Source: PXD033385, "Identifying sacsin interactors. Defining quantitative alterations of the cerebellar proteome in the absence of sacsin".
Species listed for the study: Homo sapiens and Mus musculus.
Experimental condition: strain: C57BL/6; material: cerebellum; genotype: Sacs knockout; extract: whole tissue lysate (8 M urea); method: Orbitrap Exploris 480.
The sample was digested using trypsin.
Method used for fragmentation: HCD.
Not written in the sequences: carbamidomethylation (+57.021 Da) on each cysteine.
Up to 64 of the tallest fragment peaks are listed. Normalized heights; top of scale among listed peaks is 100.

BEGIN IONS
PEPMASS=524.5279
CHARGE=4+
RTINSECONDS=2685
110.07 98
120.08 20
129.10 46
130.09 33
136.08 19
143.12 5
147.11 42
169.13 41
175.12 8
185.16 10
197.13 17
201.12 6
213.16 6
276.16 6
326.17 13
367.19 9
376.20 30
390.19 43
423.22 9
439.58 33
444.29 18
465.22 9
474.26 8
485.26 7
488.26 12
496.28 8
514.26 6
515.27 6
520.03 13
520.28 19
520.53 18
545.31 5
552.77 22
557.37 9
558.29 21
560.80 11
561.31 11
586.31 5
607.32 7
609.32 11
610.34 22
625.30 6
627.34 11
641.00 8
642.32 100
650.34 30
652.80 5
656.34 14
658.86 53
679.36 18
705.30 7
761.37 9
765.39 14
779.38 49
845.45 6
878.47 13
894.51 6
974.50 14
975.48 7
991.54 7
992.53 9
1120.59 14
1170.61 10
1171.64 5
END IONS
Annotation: 147.11 is y1 +K; 276.16 is y2 +E; 423.22 is y3 +F; 765.39 is y6 +ARD; 878.47 is y7 +L; 496.28 is y8++ +L; 1120.59 is y9 +E; 560.80 is y9++; 610.34 is y10++ +V; 658.86 is y11++ +P; 439.58 is y11+++; 485.26 is y12+++ +H; 642.32 is b6; 779.38 is b7 +H; 390.19 is b7++; 488.26 is b9++ +PV; 552.77 is b10++ +E; 609.32 is b11++ +L; 558.29 is b15+++; 607.32 is b16+++ +F; 650.34 is b17+++ +E; 129.10 is y1-H2O; 130.09 is y1-NH3; 625.30 is b6-NH3; 761.37 is b7-H2O; 520.03 is prec-H2O++++; 520.28 is prec-NH3++++; 169.13 is internal PV-CO; 197.13 is internal PV; 326.17 is internal PVE; 110.07 is imm(H); 120.08 is imm(F); 520.53 is prec-NH3++++ M+1; 561.31 is y9++ M+1
Hits:
#1 RLEAGDHPVELLARDFEK - 99%
Calculated monoisotopic mass: 2094.0858 Da | Error: -1.6 ppm | Explained intensity: 75% | Cleavages seen: 10 of 17 | Measured neutral mass: 2094.082 Da | Order taken from the database: R1-D6, A13-D15